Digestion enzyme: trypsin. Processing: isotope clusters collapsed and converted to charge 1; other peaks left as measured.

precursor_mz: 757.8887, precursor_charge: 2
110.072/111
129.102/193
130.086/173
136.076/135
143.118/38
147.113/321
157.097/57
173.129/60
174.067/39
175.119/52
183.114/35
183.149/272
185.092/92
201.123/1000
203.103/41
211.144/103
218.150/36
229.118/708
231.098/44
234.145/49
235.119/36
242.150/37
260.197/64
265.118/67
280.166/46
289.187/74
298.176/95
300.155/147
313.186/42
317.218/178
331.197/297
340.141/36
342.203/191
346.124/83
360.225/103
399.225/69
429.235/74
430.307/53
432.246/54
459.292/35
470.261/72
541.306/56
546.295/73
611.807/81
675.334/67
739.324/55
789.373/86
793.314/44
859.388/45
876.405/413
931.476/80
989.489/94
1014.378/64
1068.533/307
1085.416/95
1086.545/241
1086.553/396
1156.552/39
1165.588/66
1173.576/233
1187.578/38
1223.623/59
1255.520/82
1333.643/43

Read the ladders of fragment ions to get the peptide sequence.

The 2+ precursor at m/z 757.8887 corresponds to a neutral mass of 1513.763 Da.

Series: y; read from: C-terminus; start: water plus a proton (19.018):
y1 147.113: +128.095 = K
y2 234.145: +87.032 = S
y3 331.197: +97.052 = P
y4 432.246: +101.049 = T
y6 675.334: +243.088 = perhaps D + Q, or E + N, or G + W (order unknown)
y7 789.373: +114.039 = N
y8 876.405: +87.032 = S
y9 989.489: +113.084 = L/I
y10 1086.545: +97.056 = P
y11 1173.576: +87.031 = S
Last y ion to whole peptide (MH+): 341.19 = an open gap

Stepping through the b ions from the N-terminus, beginning from a proton (1.007):
b2 229.118: +228.111 = perhaps D + L/I, or E + V, or M + P (order unknown)
b3 342.203: +113.085 = L/I
b4 429.235: +87.032 = S

Partial sequence: <gap 228.111>LSPLSN<gap 243.088>TPSK. Any L could be I.

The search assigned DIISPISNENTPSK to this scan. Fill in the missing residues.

The gap of 228.111 is DI, calculated 228.111.
The gap of 243.088 is EN, calculated 243.086.
The whole peptide comes to 1513.762 Da, against 1513.763 measured.

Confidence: confident
Annotated peaks: {"147.113": "y1", "234.145": "y2", "331.197": "y3", "432.246": "y4", "675.334": "y6", "789.373": "y7", "876.405": "y8", "989.489": "y9", "1086.545": "y10", "1173.576": "y11", "229.118": "b2", "342.203": "b3", "429.235": "b4", "129.102": "y1-18", "130.086": "y1-17", "313.186": "y3-18", "859.388": "y8-17", "1068.533": "y10-18", "1156.552": "y11-17", "201.123": "a2", "157.097": "SP-28 internal", "183.149": "PI-28 internal", "185.092": "SP internal", "211.144": "PI internal", "280.166": "ISP-18 internal", "298.176": "ISP internal"}